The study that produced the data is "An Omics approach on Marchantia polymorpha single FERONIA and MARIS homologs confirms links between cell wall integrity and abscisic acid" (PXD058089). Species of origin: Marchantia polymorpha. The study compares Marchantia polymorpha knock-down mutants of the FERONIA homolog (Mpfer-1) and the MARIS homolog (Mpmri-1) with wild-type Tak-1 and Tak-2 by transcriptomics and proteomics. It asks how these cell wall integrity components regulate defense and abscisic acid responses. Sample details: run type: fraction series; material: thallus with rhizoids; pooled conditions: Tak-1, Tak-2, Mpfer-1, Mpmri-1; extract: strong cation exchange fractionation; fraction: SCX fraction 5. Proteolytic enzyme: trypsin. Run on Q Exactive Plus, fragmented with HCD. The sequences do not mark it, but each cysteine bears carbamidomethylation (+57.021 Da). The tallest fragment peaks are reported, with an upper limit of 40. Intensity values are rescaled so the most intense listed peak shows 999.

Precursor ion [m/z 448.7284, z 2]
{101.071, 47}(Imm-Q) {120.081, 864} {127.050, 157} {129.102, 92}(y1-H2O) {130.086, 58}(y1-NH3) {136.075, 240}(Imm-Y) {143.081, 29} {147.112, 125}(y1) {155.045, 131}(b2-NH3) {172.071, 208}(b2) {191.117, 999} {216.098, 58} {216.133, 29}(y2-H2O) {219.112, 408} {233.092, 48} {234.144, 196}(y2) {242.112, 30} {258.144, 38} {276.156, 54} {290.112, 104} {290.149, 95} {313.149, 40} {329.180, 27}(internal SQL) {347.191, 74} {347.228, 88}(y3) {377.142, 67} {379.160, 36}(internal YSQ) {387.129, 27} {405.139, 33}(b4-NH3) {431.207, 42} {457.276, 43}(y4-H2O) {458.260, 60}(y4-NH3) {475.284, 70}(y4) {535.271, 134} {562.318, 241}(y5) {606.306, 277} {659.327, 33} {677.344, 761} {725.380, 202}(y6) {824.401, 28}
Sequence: GNYSQLSK (99%)
Modified residues: none | Formula: C38H61N11O14 | Mass error: +2.6 ppm | Measured neutral mass: 895.442 Da